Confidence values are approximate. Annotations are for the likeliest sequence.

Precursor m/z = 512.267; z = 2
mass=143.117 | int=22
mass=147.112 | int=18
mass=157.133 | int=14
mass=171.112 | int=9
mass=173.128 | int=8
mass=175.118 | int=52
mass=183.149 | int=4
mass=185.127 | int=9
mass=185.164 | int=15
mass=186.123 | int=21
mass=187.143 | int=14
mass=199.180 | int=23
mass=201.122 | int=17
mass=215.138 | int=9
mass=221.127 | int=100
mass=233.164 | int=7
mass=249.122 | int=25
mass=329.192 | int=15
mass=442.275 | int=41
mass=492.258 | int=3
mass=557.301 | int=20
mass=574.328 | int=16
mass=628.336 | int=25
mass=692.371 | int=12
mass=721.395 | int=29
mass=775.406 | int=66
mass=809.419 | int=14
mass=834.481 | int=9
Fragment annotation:
m/z 175.118: y1 +R
m/z 329.192: y3 +PG
m/z 442.275: y4 +I
m/z 557.301: y5 +D
m/z 628.336: y6 +A
m/z 775.406: y7 +F
m/z 249.122: b2 +TF
m/z 221.127: a2
Call: TFFADIPGR, 0.99
Elemental formula: C48H70N12O13
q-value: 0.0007
Precursor neutral mass: 1022.519 Da

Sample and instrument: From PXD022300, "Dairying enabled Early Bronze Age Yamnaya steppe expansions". Recorded for this sample: organism: Homo sapiens; material: dental calculus (ancient). The peptides result from digestion with trypsin. MS instrument: Q Exactive HF.